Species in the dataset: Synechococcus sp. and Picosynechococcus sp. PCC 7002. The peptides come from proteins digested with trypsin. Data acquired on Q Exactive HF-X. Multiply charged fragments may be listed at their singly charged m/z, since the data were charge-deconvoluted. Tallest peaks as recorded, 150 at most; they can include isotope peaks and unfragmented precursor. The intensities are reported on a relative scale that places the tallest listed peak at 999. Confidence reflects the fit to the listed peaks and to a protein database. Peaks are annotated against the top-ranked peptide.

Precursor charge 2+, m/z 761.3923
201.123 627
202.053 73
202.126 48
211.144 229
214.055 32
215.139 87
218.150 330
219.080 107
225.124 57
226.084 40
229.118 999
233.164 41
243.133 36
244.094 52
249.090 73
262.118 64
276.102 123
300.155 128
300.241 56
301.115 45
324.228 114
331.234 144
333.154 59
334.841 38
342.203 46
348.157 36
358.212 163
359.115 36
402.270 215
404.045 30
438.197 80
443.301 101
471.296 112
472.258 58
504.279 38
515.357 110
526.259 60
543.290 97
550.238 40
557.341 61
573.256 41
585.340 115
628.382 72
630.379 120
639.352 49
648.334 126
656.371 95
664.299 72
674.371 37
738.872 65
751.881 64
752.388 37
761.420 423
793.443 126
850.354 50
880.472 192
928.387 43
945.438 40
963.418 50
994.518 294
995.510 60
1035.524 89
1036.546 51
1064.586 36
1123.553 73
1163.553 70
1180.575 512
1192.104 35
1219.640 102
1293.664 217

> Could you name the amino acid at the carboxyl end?
K = lysine.

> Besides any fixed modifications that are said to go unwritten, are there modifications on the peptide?
No, none to report.

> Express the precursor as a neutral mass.
Result 1520.770 Da; calc: (m/z − 1.00728) × 2.

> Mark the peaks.
218.15: y2 +AK, 331.23: y3 +I, 402.27: y4 +A, 515.36: y5 +I, 630.38: y6 +D, 793.44: y7 +Y, 880.47: y8 +S, 994.52: y9 +N, 1123.55: y10 +E, 1180.58: y11 +G, 1293.66: y12 +L, 229.12: b2 +VE, 342.20: b3 +L, 1163.55: y11-NH3, 201.12: a2, 215.14: internal-EL-CO, 225.12: internal-EL-H2O, 226.08: internal-EN-H2O, 243.13: internal-EL, 244.09: internal-EN, 300.16: internal-ELG, 301.12: internal-GEN, 202.13: a2 M+1

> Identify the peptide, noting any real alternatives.
VELGENSYDIAIAK - high, 99%